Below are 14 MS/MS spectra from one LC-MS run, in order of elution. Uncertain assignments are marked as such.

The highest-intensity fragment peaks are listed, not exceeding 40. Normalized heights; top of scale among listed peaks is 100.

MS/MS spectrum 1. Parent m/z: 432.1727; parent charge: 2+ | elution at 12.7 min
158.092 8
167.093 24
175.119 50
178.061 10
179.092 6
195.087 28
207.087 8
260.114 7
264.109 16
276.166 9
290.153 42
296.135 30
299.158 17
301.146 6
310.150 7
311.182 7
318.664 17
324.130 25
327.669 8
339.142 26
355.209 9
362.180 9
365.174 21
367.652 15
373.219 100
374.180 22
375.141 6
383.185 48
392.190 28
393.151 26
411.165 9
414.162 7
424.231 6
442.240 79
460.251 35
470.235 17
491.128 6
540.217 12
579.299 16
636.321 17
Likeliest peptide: (ac)-SGHS(ph)PTR [high, 99%]
Peak labels: 158.092 is y1-NH3, 167.093 is int(GH-CO), 175.119 is y1, 195.087 is int(GH), 276.166 is y2, 290.153 is y5-H3PO4²⁺, 296.135 is a3, 318.664 is y6-H3PO4²⁺, 324.130 is b3, 339.142 is y5²⁺, 355.209 is y3-H2O, 367.652 is y6²⁺, 373.219 is y3, 383.185 is p-H3PO4²⁺, 393.151 is b4-H3PO4, 442.240 is y4-H3PO4, 491.128 is b4, 540.217 is y4, 579.299 is y5-H3PO4, 636.321 is y6-H3PO4

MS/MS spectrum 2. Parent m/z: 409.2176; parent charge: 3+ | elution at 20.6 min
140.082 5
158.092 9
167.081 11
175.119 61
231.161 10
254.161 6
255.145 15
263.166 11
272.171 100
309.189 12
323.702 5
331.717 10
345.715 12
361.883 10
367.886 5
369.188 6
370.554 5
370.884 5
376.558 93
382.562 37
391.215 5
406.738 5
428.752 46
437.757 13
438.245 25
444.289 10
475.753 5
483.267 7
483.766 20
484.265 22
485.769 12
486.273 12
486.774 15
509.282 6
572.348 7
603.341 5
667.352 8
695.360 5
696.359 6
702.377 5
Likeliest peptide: (tmtpro)-RQTPS(ph)PR [high, 99%]
Peak labels: 158.092 is y1-NH3, 175.119 is y1, 231.161 is b1²⁺, 254.161 is y2-H2O, 255.145 is y2-NH3, 272.171 is y2, 345.715 is b3²⁺, 376.558 is p-H3PO4³⁺, 428.752 is b5-H3PO4²⁺, 438.245 is y4-H3PO4, 572.348 is b2-NH3, 667.352 is y6-H3PO4

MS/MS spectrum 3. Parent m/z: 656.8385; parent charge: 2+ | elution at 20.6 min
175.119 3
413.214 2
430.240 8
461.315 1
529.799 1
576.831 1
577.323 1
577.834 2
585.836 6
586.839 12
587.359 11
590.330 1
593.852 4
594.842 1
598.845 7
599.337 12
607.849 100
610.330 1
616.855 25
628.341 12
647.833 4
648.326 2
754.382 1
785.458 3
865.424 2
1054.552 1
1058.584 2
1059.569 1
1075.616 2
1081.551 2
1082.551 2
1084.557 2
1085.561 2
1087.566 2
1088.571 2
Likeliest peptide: (tmtpro)-RGS(ph)PTPGTR [high, 99%]
Peak labels: 175.119 is y1, 413.214 is y4-NH3, 430.240 is y4, 461.315 is b1, 587.359 is b3-H3PO4, 607.849 is p-H3PO4²⁺, 610.330 is y6-H2O, 628.341 is y6, 647.833 is p-H2O²⁺, 648.326 is p-NH3²⁺, 754.382 is y8-H3PO4, 785.458 is b5-H3PO4, 865.424 is b5-H2O

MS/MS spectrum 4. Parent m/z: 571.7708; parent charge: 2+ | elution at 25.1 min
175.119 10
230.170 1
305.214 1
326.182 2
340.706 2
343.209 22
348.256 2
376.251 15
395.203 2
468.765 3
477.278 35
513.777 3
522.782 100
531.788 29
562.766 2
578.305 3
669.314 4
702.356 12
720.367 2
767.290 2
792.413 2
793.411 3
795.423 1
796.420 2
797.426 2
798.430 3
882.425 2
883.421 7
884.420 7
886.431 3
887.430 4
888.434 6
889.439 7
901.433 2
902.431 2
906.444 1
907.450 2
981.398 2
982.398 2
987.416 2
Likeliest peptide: (tmtpro)-APC(cam)S(ph)PAR [fairly high, 95%]
Peak labels: 175.119 is y1, 305.214 is tag ion, 326.182 is y3-NH3, 343.209 is y3, 348.256 is a1, 376.251 is b1, 522.782 is p-H3PO4²⁺, 562.766 is p-H2O²⁺, 669.314 is y6-H3PO4, 702.356 is b4-H3PO4, 767.290 is y6

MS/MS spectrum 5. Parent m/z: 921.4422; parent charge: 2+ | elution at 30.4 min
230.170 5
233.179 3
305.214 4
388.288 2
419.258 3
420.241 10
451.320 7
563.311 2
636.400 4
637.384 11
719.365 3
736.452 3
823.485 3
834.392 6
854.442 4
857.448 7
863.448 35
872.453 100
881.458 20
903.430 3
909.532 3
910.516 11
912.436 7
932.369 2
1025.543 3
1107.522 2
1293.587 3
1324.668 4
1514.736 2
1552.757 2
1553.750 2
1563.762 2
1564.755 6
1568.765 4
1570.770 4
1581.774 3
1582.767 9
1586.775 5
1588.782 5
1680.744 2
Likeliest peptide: (tmtpro)-NGSS(ph)SDSSVGEK(tmtpro) [low, 55%] or (tmtpro)-NGSSS(ph)DSSVGEK(tmtpro) [low, 40%]
The fragments leave the site open.
Peak labels for the leading candidate: 305.214 is tag ion, 419.258 is b1, 451.320 is y1, 563.311 is b3, 637.384 is y3, 719.365 is b5-H3PO4, 736.452 is y4, 823.485 is y5, 834.392 is b6-H3PO4, 872.453 is p-H3PO4²⁺, 910.516 is y6, 912.436 is p-H2O²⁺, 932.369 is b6, 1025.543 is y7, 1107.522 is b9-H3PO4, 1293.587 is b11-H3PO4

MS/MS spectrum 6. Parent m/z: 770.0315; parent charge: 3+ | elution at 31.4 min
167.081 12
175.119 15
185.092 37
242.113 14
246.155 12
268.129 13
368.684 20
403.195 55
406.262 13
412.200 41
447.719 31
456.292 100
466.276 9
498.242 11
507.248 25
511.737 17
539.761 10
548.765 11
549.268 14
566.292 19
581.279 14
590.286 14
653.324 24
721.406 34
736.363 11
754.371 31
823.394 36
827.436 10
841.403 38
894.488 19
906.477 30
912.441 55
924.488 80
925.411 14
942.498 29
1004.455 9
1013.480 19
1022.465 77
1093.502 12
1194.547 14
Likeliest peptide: (tmtpro)-TC(cam)STSATTTAPSNST(ph)PIAR [medium, 70%] or (tmtpro)-TC(cam)STSATTTAPSNS(ph)TPIAR [very low, 25%]
The fragments leave the site open.
Peak labels for the leading candidate: 167.081 is int(PS-H2O), 175.119 is y1, 185.092 is int(PS), 246.155 is y2, 406.262 is b1, 456.292 is y4, 511.737 is y9²⁺, 566.292 is b2, 653.324 is b3, 736.363 is b4-H2O, 754.371 is b4, 823.394 is b5-H2O, 827.436 is y8-H3PO4, 841.403 is b5, 912.441 is b6, 924.488 is y9-H3PO4, 925.411 is y8, 1004.455 is y9-H2O, 1013.480 is b7, 1022.465 is y9, 1093.502 is y10, 1194.547 is y11

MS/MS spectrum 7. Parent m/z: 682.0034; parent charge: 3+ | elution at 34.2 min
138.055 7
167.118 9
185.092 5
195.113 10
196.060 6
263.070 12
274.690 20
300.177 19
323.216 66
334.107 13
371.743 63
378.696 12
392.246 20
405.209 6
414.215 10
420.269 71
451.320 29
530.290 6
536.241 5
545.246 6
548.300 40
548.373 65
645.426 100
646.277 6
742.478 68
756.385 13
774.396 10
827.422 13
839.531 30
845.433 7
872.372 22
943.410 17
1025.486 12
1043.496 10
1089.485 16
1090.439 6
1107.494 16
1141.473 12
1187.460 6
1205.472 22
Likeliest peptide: (tmtpro)-SSS(ph)PEAM(ox)DPPPPK(tmtpro) [medium, 75%] or (tmtpro)-SS(ph)SPEAM(ox)DPPPPK(tmtpro) [very low, 25%]
The fragments leave the site open.
Peak labels for the leading candidate: 167.118 is int(PP-CO), 195.113 is int(PP), 263.070 is int(M(ox)D), 274.690 is y2²⁺, 323.216 is y3²⁺, 334.107 is int(AM(ox)D), 371.743 is y4²⁺, 392.246 is b1, 420.269 is y5²⁺, 451.320 is y1, 548.300 is b3-H3PO4, 548.373 is y2, 645.426 is y3, 646.277 is b3, 742.478 is y4, 774.396 is b5-H3PO4, 839.531 is y5, 845.433 is b6-H3PO4, 872.372 is b5, 943.410 is b6, 1090.439 is b7, 1107.494 is b8-H3PO4, 1141.473 is b8-CH4SO, 1187.460 is b8-H2O, 1205.472 is b8

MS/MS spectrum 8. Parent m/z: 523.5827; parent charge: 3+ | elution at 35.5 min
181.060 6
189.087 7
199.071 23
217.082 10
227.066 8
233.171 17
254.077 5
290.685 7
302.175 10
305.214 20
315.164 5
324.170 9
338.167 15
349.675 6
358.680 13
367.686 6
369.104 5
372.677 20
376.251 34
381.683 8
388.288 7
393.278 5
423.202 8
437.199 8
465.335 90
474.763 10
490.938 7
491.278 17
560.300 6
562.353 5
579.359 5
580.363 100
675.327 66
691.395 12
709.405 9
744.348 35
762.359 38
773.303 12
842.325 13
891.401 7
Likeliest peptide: (tmtpro)-GEDS(ph)SEEK(tmtpro) [fairly high, 95%]
Peak labels: 189.087 is int(SE-CO), 199.071 is int(SE-H2O), 217.082 is int(SE), 290.685 is y2²⁺, 305.214 is tag ion, 491.278 is b2, 562.353 is y2-H2O, 580.363 is y2, 675.327 is b4-H3PO4, 691.395 is y3-H2O, 709.405 is y3, 762.359 is b5-H3PO4, 773.303 is b4, 842.325 is b5-H2O, 891.401 is b6-H3PO4

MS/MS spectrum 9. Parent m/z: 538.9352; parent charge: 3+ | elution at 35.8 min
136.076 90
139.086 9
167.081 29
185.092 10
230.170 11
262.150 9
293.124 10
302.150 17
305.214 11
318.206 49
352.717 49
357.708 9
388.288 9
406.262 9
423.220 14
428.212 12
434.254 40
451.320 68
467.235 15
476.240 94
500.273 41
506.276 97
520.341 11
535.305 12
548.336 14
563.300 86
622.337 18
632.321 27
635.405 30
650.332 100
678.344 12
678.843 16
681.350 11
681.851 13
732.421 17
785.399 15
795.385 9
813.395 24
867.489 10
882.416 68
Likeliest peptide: (tmtpro)-EESYS(ph)PSK(tmtpro) [high, 99%]
Peak labels: 136.076 is immonium Y, 167.081 is int(PS-H2O), 185.092 is int(PS), 305.214 is tag ion, 318.206 is y3²⁺, 352.717 is y4-H3PO4²⁺, 406.262 is a1, 434.254 is b1, 451.320 is y1, 506.276 is p-H3PO4³⁺, 520.341 is y2-H2O, 535.305 is a2, 563.300 is b2, 622.337 is a3, 632.321 is b3-H2O, 635.405 is y3, 650.332 is b3, 785.399 is a4, 795.385 is b4-H2O, 813.395 is b4, 867.489 is y5-H3PO4, 882.416 is b5-H3PO4

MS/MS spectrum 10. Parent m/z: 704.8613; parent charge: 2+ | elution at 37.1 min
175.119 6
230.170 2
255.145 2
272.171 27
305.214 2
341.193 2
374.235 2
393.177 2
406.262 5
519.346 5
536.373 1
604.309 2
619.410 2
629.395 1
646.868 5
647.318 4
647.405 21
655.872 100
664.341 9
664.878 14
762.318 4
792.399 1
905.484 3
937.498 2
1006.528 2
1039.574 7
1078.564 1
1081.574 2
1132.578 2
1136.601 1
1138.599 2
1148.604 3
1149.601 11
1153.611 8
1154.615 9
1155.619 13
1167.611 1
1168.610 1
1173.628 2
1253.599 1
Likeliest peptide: (tmtpro)-TLQPPES(ph)PR [high, 99%]
Peak labels: 175.119 is y1, 255.145 is y2-NH3, 272.171 is y2, 305.214 is tag ion, 341.193 is y3-H3PO4, 406.262 is b1, 519.346 is b2, 619.410 is a3, 629.395 is b3-H2O, 647.405 is b3, 655.872 is p-H3PO4²⁺, 664.341 is y6-H3PO4, 762.318 is y6, 792.399 is y7-H3PO4, 905.484 is y8-H3PO4, 1039.574 is b7-H3PO4

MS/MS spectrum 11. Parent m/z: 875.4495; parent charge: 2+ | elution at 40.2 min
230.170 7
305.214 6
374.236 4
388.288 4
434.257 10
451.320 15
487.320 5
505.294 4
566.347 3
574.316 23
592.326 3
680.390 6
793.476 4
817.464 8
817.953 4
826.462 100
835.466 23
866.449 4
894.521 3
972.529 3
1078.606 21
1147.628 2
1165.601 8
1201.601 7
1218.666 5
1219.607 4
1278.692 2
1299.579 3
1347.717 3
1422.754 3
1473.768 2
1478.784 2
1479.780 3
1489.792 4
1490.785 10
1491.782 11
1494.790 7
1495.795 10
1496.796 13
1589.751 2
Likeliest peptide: (tmtpro)-EAS(ph)PSTLNDK(tmtpro) [high, 99%]
Peak labels: 305.214 is tag ion, 434.257 is b1, 451.320 is y1, 505.294 is b2, 566.347 is y2, 574.316 is b3-H3PO4, 680.390 is y3, 793.476 is y4, 826.462 is p-H3PO4²⁺, 866.449 is p-H2O²⁺, 894.521 is y5, 972.529 is b7-H3PO4, 1078.606 is y7, 1147.628 is y8-H3PO4, 1201.601 is b9-H3PO4, 1218.666 is y9-H3PO4, 1299.579 is b9

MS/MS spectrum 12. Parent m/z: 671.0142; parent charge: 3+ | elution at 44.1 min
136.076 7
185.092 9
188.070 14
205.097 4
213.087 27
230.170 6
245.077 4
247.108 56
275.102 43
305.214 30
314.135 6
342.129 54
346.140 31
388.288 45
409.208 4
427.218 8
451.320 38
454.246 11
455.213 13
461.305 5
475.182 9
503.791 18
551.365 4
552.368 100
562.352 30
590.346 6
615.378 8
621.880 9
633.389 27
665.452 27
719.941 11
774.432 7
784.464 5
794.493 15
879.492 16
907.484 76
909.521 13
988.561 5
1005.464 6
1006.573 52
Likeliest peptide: (ac)-S(ph)YAEK(tmtpro)PDEITK(tmtpro) [high, 99%]
Peak labels: 136.076 is immonium Y, 185.092 is int(PD-CO), 213.087 is int(PD), 245.077 is int(DE), 275.102 is b2-H3PO4, 305.214 is tag ion, 342.129 is int(PDE), 346.140 is b3-H3PO4, 451.320 is y1, 454.246 is b5-H3PO4²⁺, 455.213 is int(PDEI), 475.182 is b4-H3PO4, 503.791 is y6²⁺, 552.368 is y2, 562.352 is int(EK(tmtpro)), 615.378 is int(AEK(tmtpro)-H2O), 633.389 is int(AEK(tmtpro)), 665.452 is y3, 719.941 is y7²⁺, 774.432 is int(EK(tmtpro)PD), 784.464 is y8²⁺, 794.493 is y4, 907.484 is b5-H3PO4, 909.521 is y5, 988.561 is y6-H2O, 1005.464 is b5, 1006.573 is y6

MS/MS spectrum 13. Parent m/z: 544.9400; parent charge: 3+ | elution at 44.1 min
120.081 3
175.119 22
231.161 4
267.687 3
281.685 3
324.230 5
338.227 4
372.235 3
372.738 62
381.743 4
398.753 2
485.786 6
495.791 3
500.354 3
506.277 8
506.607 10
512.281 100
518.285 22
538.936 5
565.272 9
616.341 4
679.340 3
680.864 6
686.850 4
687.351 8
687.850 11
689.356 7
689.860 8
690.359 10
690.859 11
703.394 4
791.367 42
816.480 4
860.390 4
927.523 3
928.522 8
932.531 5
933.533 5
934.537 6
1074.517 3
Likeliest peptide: (tmtpro)-RTLS(ph)PEFNER [high, 99%]
Peak labels: 120.081 is immonium F, 175.119 is y1, 231.161 is b1²⁺, 281.685 is b2²⁺, 338.227 is b3²⁺, 372.738 is b4-H3PO4²⁺, 485.786 is b6-H3PO4²⁺, 512.281 is p-H3PO4³⁺, 538.936 is p-H2O³⁺, 565.272 is y4, 616.341 is b8-H3PO4²⁺, 680.864 is b9-H3PO4²⁺, 791.367 is y6, 860.390 is y7-H3PO4, 1074.517 is y9-H3PO4

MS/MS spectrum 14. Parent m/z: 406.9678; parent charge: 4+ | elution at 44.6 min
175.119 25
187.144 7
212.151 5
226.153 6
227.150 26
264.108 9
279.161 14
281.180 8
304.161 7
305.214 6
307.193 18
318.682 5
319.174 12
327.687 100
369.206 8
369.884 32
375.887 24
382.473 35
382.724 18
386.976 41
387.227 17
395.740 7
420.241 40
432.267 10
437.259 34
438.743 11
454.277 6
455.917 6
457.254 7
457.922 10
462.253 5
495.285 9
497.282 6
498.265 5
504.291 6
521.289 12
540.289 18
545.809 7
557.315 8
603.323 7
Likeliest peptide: (tmtpro)-DTLRT(ph)PPRER [high, 99%]
Peak labels: 175.119 is y1, 279.161 is y4²⁺, 304.161 is y2, 305.214 is tag ion, 318.682 is y5-H2O²⁺, 319.174 is y5-NH3²⁺, 327.687 is y5²⁺, 369.206 is y6-H3PO4²⁺, 382.473 is p-H3PO4⁴⁺, 382.724 is p-H3PO4⁴⁺+i, 387.227 is b4-NH3²⁺, 395.740 is b4²⁺, 420.241 is b1, 437.259 is b5-H3PO4²⁺, 521.289 is b2, 540.289 is y4-NH3, 557.315 is y4

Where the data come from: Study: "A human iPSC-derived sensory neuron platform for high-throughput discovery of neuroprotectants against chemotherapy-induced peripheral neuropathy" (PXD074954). Sample: Homo sapiens. The study builds a human iPSC-derived sensory neuron model of paclitaxel-induced axon degeneration and screens kinase inhibitors for neuroprotection, identifying STE20 kinases (MAP4K4, MINK1, TNIK) as targets. This dataset holds the 24 high-pH reversed-phase fractions of one TMTpro 18plex phosphoproteome multiplex, in which the compared conditions are mixed within each run. SDS lysis, reduction/alkylation, methanol/chloroform precipitation, Lys-C/trypsin digestion, Fe-NTA phosphopeptide enrichment, TMTpro 18plex labelling, high-pH reversed-phase fractionation into 24 fractions, LC-MS/MS on Orbitrap Ascend. Recorded for this sample: run type: fraction series; extract: Fe-NTA phosphopeptide enrichment; fraction: 21. Proteins were subjected to digestion with trypsin. Note that the data were acquired on Orbitrap Ascend with HCD fragmentation.